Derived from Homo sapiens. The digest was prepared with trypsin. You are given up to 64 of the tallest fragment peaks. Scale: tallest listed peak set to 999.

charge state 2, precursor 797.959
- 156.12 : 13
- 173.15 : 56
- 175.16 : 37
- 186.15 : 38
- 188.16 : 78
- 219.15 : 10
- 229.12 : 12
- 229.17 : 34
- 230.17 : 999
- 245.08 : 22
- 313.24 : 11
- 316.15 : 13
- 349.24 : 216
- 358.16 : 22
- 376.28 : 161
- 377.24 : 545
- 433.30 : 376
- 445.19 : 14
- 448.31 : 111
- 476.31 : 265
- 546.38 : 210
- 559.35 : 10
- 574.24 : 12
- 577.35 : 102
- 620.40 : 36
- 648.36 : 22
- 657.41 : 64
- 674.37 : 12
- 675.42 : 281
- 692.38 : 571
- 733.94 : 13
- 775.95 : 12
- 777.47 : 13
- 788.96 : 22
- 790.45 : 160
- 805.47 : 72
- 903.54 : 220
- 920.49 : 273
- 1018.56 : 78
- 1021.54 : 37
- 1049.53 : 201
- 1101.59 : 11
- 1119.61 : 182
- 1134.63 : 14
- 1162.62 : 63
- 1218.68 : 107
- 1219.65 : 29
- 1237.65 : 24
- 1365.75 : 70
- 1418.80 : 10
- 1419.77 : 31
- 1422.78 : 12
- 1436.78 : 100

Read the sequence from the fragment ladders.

For precursor m/z 797.959 and charge 2+: neutral mass 1593.903 Da.

We read the y series from the C-terminus, starting from water plus a proton (19.018):
y1 376.28: +357.26 = K(+229.16)
y2 433.30: +57.02 = G
y3 546.38: +113.08 = L/I
y4 675.42: +129.04 = E
y5 790.45: +115.03 = D
y6 903.54: +113.09 = L/I
y7 1018.56: +115.02 = D
y8 1119.61: +101.05 = T
y9 1218.68: +99.07 = V
Gap from the last y ion to MH+: 376.23 = F with the terminal +229.16

b series | from N-terminus | start H+ (1.007):
b1 377.24: +376.23 = F with the terminal +229.16
b2 476.31: +99.07 = V
b3 577.35: +101.04 = T
b4 692.38: +115.03 = D
b5 805.47: +113.09 = L/I
b6 920.49: +115.02 = D
b7 1049.53: +129.04 = E
b8 1162.62: +113.09 = L/I
b9 1219.65: +57.03 = G
Whole peptide (MH+, less water) minus the last b ion: 357.25 = K(+229.16)

The spectrum matches [TMT6plex]-FVTDIDELGK[TMT6plex], whose calculated mass is 1593.902 Da. Caveat: nothing in these steps tells L from I.

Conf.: 0.99
Peak annotations: int(DI) = 229.12 | whole tag = 230.17 | int(DE) = 245.08 | int(VTD) = 316.15 | a1 = 349.24 | int(IDE) = 358.16 | y1 = 376.28 | b1 = 377.24 | y2 = 433.30 | int(TDID) = 445.19 | a2 = 448.31 | b2 = 476.31 | y3 = 546.38 | b3-18 = 559.35 | b3 = 577.35 | y4-18 = 657.41 | b4-18 = 674.37 | y4 = 675.42 | b4 = 692.38 | a5 = 777.47 | precursor-18(2+) = 788.96 | y5 = 790.45 | b5 = 805.47 | y6 = 903.54 | b6 = 920.49 | y7 = 1018.56 | a7 = 1021.54 | b7 = 1049.53 | y8-18 = 1101.59 | y8 = 1119.61 | a8 = 1134.63 | b8 = 1162.62 | y9 = 1218.68 | b9 = 1219.65